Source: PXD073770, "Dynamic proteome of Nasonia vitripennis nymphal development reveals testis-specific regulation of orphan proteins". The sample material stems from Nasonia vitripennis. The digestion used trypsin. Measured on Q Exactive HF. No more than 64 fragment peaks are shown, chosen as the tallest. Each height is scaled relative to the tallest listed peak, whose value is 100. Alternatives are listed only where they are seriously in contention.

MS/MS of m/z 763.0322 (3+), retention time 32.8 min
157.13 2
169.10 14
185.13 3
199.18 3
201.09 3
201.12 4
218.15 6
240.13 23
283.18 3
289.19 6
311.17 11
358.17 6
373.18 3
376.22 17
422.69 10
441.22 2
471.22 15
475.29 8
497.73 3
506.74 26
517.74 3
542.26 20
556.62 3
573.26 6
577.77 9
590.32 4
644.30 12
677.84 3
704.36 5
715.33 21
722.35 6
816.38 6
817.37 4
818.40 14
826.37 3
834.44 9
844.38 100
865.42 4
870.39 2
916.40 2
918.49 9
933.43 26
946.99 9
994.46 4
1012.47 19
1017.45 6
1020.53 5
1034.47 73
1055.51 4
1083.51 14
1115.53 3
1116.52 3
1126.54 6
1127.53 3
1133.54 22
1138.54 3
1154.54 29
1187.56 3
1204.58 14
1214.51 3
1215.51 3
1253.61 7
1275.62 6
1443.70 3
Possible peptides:
* RTDAEAAEPAAAVTDNNDVSAAK: 99%
Formula: C92H151N29O39
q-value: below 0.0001
Species: Nasonia vitripennis
Precursor neutral mass: 2286.075 Da
Identified fragments:
int(PA)	169.10
int(AE)	201.09
y(2)-NH3	201.12
y(2)	218.15
int(PAA)	240.13
y(3)	289.19
int(PAAA)	311.17
b(7) 2+	358.17
b(3)	373.18
y(4)	376.22
b(8) 2+	422.69
b(9) 2+	471.22
y(5)	475.29
b(10)-H2O 2+	497.73
b(10) 2+	506.74
y(10) 2+	517.74
b(11) 2+	542.26
b(5)	573.26
b(12) 2+	577.77
y(6)	590.32
b(6)	644.30
b(14) 2+	677.84
y(7)	704.36
b(7)	715.33
y(15) 2+	722.35
a(8)	816.38
y(8)	818.40
b(8)-H2O	826.37
b(8)	844.38
y(9)-NH3	916.40
y(9)	933.43
b(10)-H2O	994.46
b(10)	1012.47
y(10)-NH3	1017.45
y(10)	1034.47
a(11)	1055.51
b(11)	1083.51
y(11)-H2O	1115.53
y(11)-NH3	1116.52
a(12)	1126.54
y(11)	1133.54
b(12)	1154.54
y(12)-NH3	1187.56
y(12)	1204.58
b(13)	1253.61
y(13)	1275.62
y(15)	1443.70